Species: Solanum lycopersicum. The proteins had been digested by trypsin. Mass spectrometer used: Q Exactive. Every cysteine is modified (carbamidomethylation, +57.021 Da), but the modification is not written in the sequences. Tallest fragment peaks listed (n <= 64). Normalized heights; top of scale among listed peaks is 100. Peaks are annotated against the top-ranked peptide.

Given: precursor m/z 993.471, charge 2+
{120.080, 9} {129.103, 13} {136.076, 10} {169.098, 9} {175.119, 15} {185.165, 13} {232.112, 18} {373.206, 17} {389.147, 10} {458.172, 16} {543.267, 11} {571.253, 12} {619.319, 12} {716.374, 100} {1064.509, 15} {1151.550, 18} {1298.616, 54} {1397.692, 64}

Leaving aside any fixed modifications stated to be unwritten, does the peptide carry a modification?
No reportable modification.

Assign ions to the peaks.
175.119,y1+ +R
619.319,y5+
716.374,y6+ +P
1064.509,y9+ +SFN
1151.550,y10+ +S
1298.616,y11+ +F
1397.692,y12+ +V
389.147,b3+ +CVE
458.172,b4-H2O+
571.253,b5-H2O+
232.112,a2+
120.080,imm(F)
136.076,imm(Y)

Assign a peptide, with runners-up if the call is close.
CVESIVFSSFNPPPSYR, probability 0.99